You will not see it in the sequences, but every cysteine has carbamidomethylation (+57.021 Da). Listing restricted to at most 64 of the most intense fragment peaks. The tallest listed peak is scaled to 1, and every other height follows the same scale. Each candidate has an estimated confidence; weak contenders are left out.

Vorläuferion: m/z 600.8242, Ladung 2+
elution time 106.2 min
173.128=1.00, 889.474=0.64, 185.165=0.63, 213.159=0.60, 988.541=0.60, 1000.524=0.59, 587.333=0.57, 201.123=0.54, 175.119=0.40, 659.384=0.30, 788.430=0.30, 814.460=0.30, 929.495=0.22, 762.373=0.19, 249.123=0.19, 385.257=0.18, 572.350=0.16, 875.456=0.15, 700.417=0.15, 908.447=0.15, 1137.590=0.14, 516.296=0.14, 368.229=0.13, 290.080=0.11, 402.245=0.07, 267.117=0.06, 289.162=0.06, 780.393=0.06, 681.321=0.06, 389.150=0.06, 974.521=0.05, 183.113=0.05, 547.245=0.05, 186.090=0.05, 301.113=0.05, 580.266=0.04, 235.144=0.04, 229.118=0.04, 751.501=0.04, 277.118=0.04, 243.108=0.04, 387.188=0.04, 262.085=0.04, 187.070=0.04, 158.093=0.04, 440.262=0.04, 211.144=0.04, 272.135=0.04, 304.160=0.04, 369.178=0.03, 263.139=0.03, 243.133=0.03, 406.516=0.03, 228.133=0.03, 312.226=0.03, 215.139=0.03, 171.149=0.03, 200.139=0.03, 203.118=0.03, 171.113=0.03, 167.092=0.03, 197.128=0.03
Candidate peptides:
1. TVADNIAMPLR [confident]
Cleavages seen: 8 of 10
Protein: Methionine import ATP-binding protein MetN 2 (metN2, Q9HT70)
Protein positions: 98-108
Taxon: Pseudomonas aeruginosa
Neutral mass: 1199.634 Da
Residues the ladder does not order: T1-V2, P9-L10
Fragment ions: y1-NH3 158.093 | internal VA 171.113 | a2 173.128 | y1 175.119 | b2-H2O 183.113 | internal AD 187.070 | internal NI-CO 200.139 | b2 201.123 | internal PL 211.144 | internal NI 228.133 | internal ADN 301.113 | y3-NH3 368.229 | b4-H2O 369.178 | y3 385.257 | b4 387.188 | y4 516.296 | y5 587.333 | y6 700.417 | y7 814.460 | y8 929.495 | y9 1000.524
Probable co-eluting peptide: LVVTESGILNR [z=2] - b2 213.159 | y2 289.162 | b3 312.226 | y3 402.245 | y5 572.350 | y6 659.384 | y7 788.430 | y8 889.474 | y9 988.541

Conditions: The origin of the sample is Pseudomonas aeruginosa PAO1. Experimental condition: material: cells; medium: M9 minimal medium; time: 16 h (mid-log phase). Digestion: trypsin. The instrument used was Q Exactive.